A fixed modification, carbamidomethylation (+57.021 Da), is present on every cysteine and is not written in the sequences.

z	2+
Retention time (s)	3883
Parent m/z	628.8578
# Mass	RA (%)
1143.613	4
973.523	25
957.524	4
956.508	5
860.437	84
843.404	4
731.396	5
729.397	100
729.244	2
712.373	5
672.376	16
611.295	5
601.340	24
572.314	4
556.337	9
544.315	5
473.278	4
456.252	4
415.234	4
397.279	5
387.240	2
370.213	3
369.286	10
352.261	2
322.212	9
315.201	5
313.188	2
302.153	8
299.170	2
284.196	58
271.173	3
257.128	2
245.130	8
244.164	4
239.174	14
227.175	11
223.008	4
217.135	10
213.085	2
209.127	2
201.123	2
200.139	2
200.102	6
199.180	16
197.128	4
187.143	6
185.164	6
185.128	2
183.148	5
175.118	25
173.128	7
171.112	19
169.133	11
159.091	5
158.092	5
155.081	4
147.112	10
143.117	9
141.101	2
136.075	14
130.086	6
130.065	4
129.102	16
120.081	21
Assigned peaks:
175.118 → y1 +R
473.278 → y4 +QGL
544.315 → y5 +A
601.340 → y6 +G
672.376 → y7 +A
729.397 → y8 +G
860.437 → y9 +M
973.523 → y10 +L
572.314 → y12++ +GL
171.112 → b2 +LG
284.196 → b3 +L
397.279 → b4 +L
158.092 → y1-NH3
271.173 → y2-NH3
456.252 → y4-NH3
712.373 → y8-NH3
843.404 → y9-NH3
143.117 → a2
369.286 → a4
199.180 → internal-LL-CO
200.102 → internal-AQ
217.135 → internal-LM-CO
227.175 → internal-LL
245.130 → internal-LM
299.170 → internal-QGL
302.153 → internal-LMG
415.234 → internal-GLLM
Top candidate: LGLLMGAGAQGLR, probability 0.99
Calculated mass: 1255.7071 Da; Error: -4.8 ppm; Cleavages seen: 10 of 12; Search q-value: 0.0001; Neutral mass: 1255.701 Da; Residues the ladder does not order: Q10-L12

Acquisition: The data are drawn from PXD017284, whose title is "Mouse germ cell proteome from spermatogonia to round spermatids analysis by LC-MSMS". The sample was obtained from Mus musculus. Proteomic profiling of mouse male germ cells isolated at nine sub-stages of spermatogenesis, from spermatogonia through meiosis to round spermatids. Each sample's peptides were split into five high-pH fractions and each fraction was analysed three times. Sample conditions: material: male germ cells; fraction: fraction 5. Digestion was done with trypsin. The spectra come from Q Exactive HF, and fragmentation was by HCD.